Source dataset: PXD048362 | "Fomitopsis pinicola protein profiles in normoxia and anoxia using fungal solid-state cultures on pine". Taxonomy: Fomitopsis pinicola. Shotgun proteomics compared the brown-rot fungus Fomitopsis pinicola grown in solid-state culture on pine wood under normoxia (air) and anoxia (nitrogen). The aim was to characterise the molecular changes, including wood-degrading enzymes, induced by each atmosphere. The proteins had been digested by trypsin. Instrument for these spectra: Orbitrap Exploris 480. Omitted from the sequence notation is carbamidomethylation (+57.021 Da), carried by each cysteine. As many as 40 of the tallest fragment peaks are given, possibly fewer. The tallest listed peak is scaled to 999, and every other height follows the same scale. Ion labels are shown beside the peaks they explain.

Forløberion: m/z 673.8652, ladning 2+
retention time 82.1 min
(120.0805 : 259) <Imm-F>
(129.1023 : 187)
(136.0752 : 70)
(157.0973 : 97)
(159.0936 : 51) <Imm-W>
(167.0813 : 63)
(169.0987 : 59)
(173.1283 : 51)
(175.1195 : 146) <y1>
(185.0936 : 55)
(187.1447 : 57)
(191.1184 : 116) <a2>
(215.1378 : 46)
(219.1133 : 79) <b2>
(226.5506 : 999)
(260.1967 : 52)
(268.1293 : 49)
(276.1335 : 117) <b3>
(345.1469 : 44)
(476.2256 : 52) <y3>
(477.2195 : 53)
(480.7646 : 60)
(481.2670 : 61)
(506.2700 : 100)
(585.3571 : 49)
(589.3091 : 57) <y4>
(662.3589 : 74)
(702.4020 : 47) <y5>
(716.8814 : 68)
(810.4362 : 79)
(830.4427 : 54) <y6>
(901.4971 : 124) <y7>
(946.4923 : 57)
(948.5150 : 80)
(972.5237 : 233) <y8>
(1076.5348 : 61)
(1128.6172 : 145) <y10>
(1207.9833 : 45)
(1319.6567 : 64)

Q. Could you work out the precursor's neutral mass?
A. 1345.716 Da. Working: subtract the proton mass 1.00728 from the m/z, then multiply by 2.

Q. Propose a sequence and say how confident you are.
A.
  AFGVAAQLIWDR: confident, 99%

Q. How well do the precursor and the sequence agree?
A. Theoretical m/z = 673.8644, thus error = +1.2 ppm.

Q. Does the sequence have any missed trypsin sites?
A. Missed cleavages: none.

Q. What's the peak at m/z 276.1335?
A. The m/z 276.1335 peak is b3, meaning the first 3 residues (AFG), charge 1+.